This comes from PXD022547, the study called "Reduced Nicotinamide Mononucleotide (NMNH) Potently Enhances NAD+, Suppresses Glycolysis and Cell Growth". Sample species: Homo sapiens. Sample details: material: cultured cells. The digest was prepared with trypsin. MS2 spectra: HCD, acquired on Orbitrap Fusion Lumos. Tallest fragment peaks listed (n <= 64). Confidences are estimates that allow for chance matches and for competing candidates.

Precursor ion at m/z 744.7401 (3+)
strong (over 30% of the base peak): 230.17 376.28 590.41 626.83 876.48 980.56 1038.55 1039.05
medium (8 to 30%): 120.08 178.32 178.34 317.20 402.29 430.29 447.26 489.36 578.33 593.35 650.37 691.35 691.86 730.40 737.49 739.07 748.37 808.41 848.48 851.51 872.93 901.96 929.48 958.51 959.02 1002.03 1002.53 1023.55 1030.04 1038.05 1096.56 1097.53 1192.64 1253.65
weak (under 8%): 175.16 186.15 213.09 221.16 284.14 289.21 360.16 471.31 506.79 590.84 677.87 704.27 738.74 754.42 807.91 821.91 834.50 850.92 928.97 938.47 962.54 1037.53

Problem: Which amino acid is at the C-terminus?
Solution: Lysine [K].

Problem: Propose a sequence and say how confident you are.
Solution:
  (+229.16)-SIYGSRFPDENFTLK(+229.16) | 99%

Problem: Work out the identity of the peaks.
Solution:
ion	m/z
immonium F	120.08
int(PD)	213.09
tag ion	230.17
a(1)	289.21
b(1)	317.20
int(FPD)	360.16
y(1)	376.28
a(2)	402.29
b(2)	430.29
b(6)++	447.26
y(2)	489.36
y(3)	590.41
b(3)	593.35
b(9)++	626.83
b(4)	650.37
b(10)++	691.35
precursor-H2O+++	738.74
precursor-NH3+++	739.07
b(11)++	748.37
b(12)++	821.91
y(5)-NH3	834.50
y(5)	851.51
b(6)-NH3	876.48
y(13)++	901.96
b(14)++	928.97
b(14)++ iso1	929.48
y(14)++	958.51
y(14)++ iso1	959.02
y(6)-H2O	962.54
y(6)	980.56
b(7)-NH3	1023.55
y(8)	1192.64

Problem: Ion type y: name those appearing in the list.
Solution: y1, y2, y3, y5, y6, y8, y13 and y14.

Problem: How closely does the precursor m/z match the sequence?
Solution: Theoretical m/z 744.7403; mass error -0.3 ppm.

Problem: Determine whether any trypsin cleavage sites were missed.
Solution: Missed sites: 1, after R6.

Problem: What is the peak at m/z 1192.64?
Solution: Ion y(8) is the peak at m/z 1192.64: the last 8 residues (PDENFTLK), charge 1+.